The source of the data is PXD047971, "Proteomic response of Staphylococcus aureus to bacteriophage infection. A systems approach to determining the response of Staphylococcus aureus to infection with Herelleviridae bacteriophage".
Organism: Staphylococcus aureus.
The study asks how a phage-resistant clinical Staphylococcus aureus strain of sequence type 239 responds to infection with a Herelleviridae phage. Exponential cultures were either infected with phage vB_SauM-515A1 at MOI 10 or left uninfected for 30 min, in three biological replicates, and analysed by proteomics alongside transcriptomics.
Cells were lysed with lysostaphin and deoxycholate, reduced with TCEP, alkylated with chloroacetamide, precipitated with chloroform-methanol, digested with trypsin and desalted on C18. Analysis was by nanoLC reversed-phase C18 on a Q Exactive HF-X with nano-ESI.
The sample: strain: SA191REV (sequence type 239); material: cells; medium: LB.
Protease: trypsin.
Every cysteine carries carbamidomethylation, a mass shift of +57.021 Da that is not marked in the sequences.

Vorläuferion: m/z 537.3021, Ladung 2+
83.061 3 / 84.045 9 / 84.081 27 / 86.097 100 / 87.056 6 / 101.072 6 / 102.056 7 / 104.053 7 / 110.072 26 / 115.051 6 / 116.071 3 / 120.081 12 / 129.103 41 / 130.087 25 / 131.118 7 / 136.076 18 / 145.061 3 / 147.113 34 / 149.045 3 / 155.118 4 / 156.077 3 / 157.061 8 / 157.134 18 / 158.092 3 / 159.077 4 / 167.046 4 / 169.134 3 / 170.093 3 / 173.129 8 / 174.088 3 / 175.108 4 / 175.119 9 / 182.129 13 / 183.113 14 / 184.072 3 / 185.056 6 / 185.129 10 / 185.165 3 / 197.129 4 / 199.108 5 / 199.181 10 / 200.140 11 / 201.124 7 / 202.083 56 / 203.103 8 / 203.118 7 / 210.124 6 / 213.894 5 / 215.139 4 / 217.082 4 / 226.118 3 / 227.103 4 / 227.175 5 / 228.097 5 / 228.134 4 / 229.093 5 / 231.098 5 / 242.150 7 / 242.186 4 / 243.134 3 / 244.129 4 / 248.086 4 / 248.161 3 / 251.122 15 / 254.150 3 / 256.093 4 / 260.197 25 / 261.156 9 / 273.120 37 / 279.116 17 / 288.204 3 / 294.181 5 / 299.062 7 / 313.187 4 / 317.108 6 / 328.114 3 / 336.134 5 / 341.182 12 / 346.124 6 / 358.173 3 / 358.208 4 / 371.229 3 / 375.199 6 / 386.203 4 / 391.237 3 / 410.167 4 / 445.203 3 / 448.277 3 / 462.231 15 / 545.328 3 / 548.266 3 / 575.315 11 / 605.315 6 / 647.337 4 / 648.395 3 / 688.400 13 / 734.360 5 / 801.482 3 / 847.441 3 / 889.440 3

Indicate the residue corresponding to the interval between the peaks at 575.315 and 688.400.
It works out to 113.085, which fits leucine or isoleucine (L/I) (residue mass 113.084).

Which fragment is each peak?
y1 +K: 147.113
y2 +N: 261.156
y3 +N: 375.199
y4 +S: 462.231
y5 +L: 575.315
y6 +I: 688.400
y7 +I: 801.482
b2 +SN: 202.083
b3 +A: 273.120
b4 +I: 386.203
y1-18: 129.103
y1-17: 130.087
y2-17: 244.129
y3-17: 358.173
y4-17: 445.203
b2-18: 184.072
b2-17: 185.056
b3-17: 256.093
a2: 174.088
a4: 358.208
Imm-K-17: 84.081
Imm-L/I: 86.097
Imm-N: 87.056

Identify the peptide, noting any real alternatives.
SNAIILSNNK
Conf.: 99%
Other possibilities: none close